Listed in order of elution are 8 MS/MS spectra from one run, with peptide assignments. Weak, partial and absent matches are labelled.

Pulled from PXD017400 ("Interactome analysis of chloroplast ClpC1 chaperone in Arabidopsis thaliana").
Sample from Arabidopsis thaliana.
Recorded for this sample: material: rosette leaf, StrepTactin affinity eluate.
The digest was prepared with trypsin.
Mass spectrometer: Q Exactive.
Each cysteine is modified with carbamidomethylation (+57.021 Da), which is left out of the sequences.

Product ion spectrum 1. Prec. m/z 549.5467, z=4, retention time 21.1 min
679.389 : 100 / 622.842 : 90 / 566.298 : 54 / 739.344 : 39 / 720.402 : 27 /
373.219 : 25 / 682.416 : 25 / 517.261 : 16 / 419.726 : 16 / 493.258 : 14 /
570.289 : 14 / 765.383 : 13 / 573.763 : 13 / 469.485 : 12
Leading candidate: HLGDTSQVLLVTNDRENKR - 60% or something else - 40%
Neutral mass: 2194.158 Da
Annotation:
679.389 : 100 y(11)++ / 622.842 : 90 y(10)++ / 566.298 : 54 y(9)++ / 739.344 : 39 b(7) / 720.402 : 27 y(12)-NH3++ /
373.219 : 25 ? / 682.416 : 25 ? / 517.261 : 16 ? / 419.726 : 16 ? / 493.258 : 14 ? /
570.289 : 14 ? / 765.383 : 13 ? / 573.763 : 13 ? / 469.485 : 12 ?

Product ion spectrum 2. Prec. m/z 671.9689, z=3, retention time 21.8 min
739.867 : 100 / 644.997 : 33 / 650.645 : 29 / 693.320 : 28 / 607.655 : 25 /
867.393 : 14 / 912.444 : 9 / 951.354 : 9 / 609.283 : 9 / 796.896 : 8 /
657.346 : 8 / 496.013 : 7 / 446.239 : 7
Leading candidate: [-17.0265]-QM[+15.9949]YNPEKEKEEYEAAR - 90%
Precursor error: +3.1 ppm; Explained intensity: 45%; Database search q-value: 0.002; Neutral mass: 2012.885 Da
Annotation:
739.867 : 100 y(12)++ / 644.997 : 33 ? / 650.645 : 29 ? / 693.320 : 28 ? / 607.655 : 25 ? /
867.393 : 14 y(7) / 912.444 : 9 ? / 951.354 : 9 ? / 609.283 : 9 ? / 796.896 : 8 y(13)++ /
657.346 : 8 ? / 496.013 : 7 ? / 446.239 : 7 y(4)

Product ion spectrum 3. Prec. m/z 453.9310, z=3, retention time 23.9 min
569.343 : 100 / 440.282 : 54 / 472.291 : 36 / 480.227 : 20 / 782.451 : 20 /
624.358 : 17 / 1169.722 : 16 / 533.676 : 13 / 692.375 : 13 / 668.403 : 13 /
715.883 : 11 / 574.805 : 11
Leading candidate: LVIDHNVPPSLR - 90%
Precursor error: +3.0 ppm; Explained intensity: 56%; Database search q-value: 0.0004; Neutral mass: 1358.771 Da
Annotation:
569.343 : 100 y(5) / 440.282 : 54 ? / 472.291 : 36 y(4) / 480.227 : 20 ? / 782.451 : 20 y(7) /
624.358 : 17 ? / 1169.722 : 16 ? / 533.676 : 13 ? / 692.375 : 13 b(6) / 668.403 : 13 y(6) /
715.883 : 11 ? / 574.805 : 11 ?

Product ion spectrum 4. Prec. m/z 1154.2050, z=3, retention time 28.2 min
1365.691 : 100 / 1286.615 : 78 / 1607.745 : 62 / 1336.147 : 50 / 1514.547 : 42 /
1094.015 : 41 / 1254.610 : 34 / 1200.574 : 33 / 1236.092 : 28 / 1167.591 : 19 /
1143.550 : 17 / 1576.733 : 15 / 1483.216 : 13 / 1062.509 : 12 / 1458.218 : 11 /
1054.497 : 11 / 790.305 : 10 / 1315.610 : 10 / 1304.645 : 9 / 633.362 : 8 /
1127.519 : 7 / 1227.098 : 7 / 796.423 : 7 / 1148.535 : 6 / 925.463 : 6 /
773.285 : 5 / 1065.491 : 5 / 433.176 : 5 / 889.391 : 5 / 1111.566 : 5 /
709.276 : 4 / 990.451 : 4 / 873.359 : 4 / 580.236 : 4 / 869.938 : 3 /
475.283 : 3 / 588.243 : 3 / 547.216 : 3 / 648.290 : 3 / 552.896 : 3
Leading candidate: M[+15.9949]VGENNEVTANVGGGSSSNKM[+15.9949]PTLEEYGTNLTK - 99%
Precursor error: +4.7 ppm; Explained intensity: 75%; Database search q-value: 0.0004; Neutral mass: 3459.593 Da
Annotation:
1365.691 : 100 y(12) / 1286.615 : 78 y(25)++ / 1607.745 : 62 y(31)++ / 1336.147 : 50 y(26)++ / 1514.547 : 42 ? /
1094.015 : 41 y(21)++ / 1254.610 : 34 y(25)-CH4SO++ / 1200.574 : 33 y(23)++ / 1236.092 : 28 y(24)++ / 1167.591 : 19 y(10) /
1143.550 : 17 y(22)++ / 1576.733 : 15 ? / 1483.216 : 13 ? / 1062.509 : 12 ? / 1458.218 : 11 ? /
1054.497 : 11 y(9) / 790.305 : 10 b(7) / 1315.610 : 10 ? / 1304.645 : 9 ? / 633.362 : 8 y(6) /
1127.519 : 7 ? / 1227.098 : 7 ? / 796.423 : 7 y(7) / 1148.535 : 6 prec-NH3+++ / 925.463 : 6 y(8) /
773.285 : 5 b(7)-NH3 / 1065.491 : 5 ? / 433.176 : 5 b(4) / 889.391 : 5 ? / 1111.566 : 5 ? /
709.276 : 4 ? / 990.451 : 4 ? / 873.359 : 4 ? / 580.236 : 4 ? / 869.938 : 3 ? /
475.283 : 3 ? / 588.243 : 3 ? / 547.216 : 3 b(5) / 648.290 : 3 ? / 552.896 : 3 ?

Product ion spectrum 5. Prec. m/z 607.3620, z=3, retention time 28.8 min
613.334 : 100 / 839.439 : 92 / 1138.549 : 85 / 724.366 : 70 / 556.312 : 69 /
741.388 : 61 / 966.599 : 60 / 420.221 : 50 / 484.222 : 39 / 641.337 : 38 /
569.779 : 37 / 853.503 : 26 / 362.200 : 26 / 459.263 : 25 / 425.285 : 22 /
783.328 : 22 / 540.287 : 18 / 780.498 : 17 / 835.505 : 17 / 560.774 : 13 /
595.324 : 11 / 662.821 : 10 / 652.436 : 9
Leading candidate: SVLQKPISLIQGPPGTGK - 90%
Precursor error: +4.1 ppm; Explained intensity: 51%; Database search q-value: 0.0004; Neutral mass: 1819.064 Da
Annotation:
613.334 : 100 y(7) / 839.439 : 92 ? / 1138.549 : 85 ? / 724.366 : 70 y(8)-NH3 / 556.312 : 69 y(6) /
741.388 : 61 y(8) / 966.599 : 60 b(9) / 420.221 : 50 ? / 484.222 : 39 ? / 641.337 : 38 ? /
569.779 : 37 ? / 853.503 : 26 b(8) / 362.200 : 26 y(4) / 459.263 : 25 y(5) / 425.285 : 22 ? /
783.328 : 22 ? / 540.287 : 18 ? / 780.498 : 17 ? / 835.505 : 17 b(8)-H2O / 560.774 : 13 ? /
595.324 : 11 y(7)-H2O / 662.821 : 10 ? / 652.436 : 9 ?
Looks chimeric with: SLPAEWPSDPTTDIHR (3+), giving y(4) 540.287, y(5) 641.337, y(7) 839.439, y(10) 1138.549

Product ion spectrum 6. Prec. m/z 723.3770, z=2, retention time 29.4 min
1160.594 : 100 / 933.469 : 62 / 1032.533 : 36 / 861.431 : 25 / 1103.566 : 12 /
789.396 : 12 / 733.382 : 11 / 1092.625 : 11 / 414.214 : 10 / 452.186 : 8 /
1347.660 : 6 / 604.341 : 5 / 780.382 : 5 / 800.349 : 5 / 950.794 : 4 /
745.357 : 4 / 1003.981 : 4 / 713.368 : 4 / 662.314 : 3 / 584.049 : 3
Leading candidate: VWGAVAEETASAVR - 90%
Precursor error: +5.8 ppm; Explained intensity: 72%; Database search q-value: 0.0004; Neutral mass: 1444.739 Da
Annotation:
1160.594 : 100 y(12) / 933.469 : 62 y(9) / 1032.533 : 36 y(10) / 861.431 : 25 ? / 1103.566 : 12 y(11) /
789.396 : 12 ? / 733.382 : 11 y(7) / 1092.625 : 11 ? / 414.214 : 10 b(4) / 452.186 : 8 ? /
1347.660 : 6 ? / 604.341 : 5 y(6) / 780.382 : 5 ? / 800.349 : 5 ? / 950.794 : 4 ? /
745.357 : 4 ? / 1003.981 : 4 ? / 713.368 : 4 b(7) / 662.314 : 3 ? / 584.049 : 3 ?

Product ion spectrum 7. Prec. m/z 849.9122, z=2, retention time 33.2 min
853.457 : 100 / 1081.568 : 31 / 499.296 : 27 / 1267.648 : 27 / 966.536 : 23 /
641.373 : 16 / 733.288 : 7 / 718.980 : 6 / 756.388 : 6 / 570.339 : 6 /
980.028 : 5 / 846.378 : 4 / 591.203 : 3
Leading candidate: AASSDWDLPDAAPGIGR - 99%
Precursor error: +5.3 ppm; Explained intensity: 94%; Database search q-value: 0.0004; Neutral mass: 1697.810 Da
Annotation:
853.457 : 100 y(9) / 1081.568 : 31 y(11) / 499.296 : 27 y(5) / 1267.648 : 27 y(12) / 966.536 : 23 y(10) /
641.373 : 16 y(7) / 733.288 : 7 b(7) / 718.980 : 6 ? / 756.388 : 6 y(8) / 570.339 : 6 y(6) /
980.028 : 5 ? / 846.378 : 4 b(8) / 591.203 : 3 ?

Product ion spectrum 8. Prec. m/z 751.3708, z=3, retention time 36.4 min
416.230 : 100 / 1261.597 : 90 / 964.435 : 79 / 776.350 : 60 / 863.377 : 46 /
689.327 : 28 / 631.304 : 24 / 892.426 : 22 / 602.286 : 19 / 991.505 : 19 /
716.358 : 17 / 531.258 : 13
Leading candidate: FMDANVTLVPSITSSSADPSGR - 90%
Precursor error: +5.1 ppm; Explained intensity: 97%; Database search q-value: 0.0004; Neutral mass: 2251.091 Da
Annotation:
416.230 : 100 y(4) / 1261.597 : 90 y(13) / 964.435 : 79 y(10) / 776.350 : 60 y(8) / 863.377 : 46 y(9) /
689.327 : 28 y(7) / 631.304 : 24 y(13)++ / 892.426 : 22 b(8) / 602.286 : 19 y(6) / 991.505 : 19 b(9) /
716.358 : 17 ? / 531.258 : 13 y(5)